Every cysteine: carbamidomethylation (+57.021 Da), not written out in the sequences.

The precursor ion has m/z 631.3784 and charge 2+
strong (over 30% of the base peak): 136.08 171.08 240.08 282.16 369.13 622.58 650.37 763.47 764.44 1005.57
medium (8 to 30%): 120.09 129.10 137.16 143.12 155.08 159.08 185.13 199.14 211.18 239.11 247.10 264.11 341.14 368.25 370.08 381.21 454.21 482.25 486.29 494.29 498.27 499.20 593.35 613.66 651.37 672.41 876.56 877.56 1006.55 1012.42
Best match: QQEILGVLVPR[Label:13C(6)15N(4)]
Match confidence: 99%
Not ruled out: none
Mods: a heavy SILAC label on R11; Chemical formula: C50[13C]6H98N12[15N]4O16; Calculated monoisotopic mass: 1260.7429 Da; Error: -0.5 ppm; Matched intensity: 67%; Cleavages seen: 9 of 10; Protein: Telomere length regulation protein TEL2 homolog (TELO2, Q9Y4R8); Organism: Homo sapiens; Observed mass: 1260.742 Da; Residues whose order the peaks leave open: none
Peak identities: y1 = 185.13; y2 = 282.16; y3 = 381.21; y4 = 494.29; y5 = 593.35; y6 = 650.37; y7 = 763.47; y8 = 876.56; y9 = 1005.57; b4 = 499.20; y2-18 = 264.11; b2-18 = 239.11; b2-17 = 240.08; b3-18 = 368.25; b3-17 = 369.13; b4-17 = 482.25; p-18^2 = 622.58; b3-17 13C = 370.08; y6 13C = 651.37; y7 13C = 764.44; y8 13C = 877.56; y9 13C = 1006.55

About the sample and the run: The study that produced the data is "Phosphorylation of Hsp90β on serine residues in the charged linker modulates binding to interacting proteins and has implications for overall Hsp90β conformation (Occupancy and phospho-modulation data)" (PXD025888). The sample was sourced from Homo sapiens. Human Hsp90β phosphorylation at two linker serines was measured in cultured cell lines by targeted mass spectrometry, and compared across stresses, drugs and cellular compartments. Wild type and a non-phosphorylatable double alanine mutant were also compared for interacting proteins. Instrument: Orbitrap Fusion. Fragment masses are of low resolution, good to about 0.5 m/z.